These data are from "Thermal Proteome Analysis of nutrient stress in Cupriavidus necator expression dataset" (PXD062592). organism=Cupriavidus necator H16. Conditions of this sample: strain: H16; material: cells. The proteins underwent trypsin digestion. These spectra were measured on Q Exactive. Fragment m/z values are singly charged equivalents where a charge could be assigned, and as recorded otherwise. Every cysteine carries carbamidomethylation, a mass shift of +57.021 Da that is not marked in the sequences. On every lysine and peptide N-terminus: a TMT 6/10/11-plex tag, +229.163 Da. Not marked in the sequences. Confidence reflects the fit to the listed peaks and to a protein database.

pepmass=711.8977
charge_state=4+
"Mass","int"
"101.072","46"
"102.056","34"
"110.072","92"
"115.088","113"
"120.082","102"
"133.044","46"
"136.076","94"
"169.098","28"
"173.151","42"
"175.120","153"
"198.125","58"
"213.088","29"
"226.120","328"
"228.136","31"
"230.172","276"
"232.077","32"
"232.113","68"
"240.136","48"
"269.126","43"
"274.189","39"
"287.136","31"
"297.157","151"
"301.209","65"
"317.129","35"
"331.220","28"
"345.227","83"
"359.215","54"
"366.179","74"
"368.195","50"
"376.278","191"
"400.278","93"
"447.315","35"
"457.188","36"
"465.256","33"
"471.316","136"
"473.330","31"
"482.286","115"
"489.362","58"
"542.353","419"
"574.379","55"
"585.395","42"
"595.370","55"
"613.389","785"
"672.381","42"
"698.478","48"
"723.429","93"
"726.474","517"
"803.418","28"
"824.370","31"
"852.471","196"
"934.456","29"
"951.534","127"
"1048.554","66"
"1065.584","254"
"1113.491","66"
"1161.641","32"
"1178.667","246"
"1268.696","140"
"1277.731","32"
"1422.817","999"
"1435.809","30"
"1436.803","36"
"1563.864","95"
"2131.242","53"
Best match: AVAAALPQACVGAGTVLNVEQLHAVR (confidence 99%)
Modifications: only the fixed ones | Backbone bonds with an ion: 19 of 25 | Protein: 2-dehydro-3-deoxy-phosphogluconate aldolase (eda, Q0K1X1) | Taxon: Cupriavidus necator | Residues the ladder does not order: P7-V11, G12-A13, G14-T15
Annotation: b5 = 613.389, b6 = 726.474, b4 = 542.353, internal-PQ = 226.120, tag ion = 230.172, y9 = 1065.584, y10 = 1178.667, y7 = 852.471, y1 = 175.120, internal-PQA = 297.157, b3 = 471.316, y8 = 951.534, y4 = 482.286, y15 = 1563.864, b2 = 400.278, y6 = 723.429, H immonium = 110.072, y3 = 345.227, y9-NH3 = 1048.554, b1 = 301.209, internal-PQ-CO = 198.125, y5 = 595.370, a6 = 698.478, Q immonium = 101.072, C(cam) immonium = 133.044, a5 = 585.395, y2 = 274.189, y13 M+1 = 1436.803, internal-PQAC = 457.188, internal-CVG = 317.129, E immonium = 102.056, y4-NH3 = 465.256, y10-NH3 = 1161.641, internal-AC = 232.077, y11 = 1277.731, internal-GAGT = 287.136, internal-LN = 228.136, y13 = 1435.809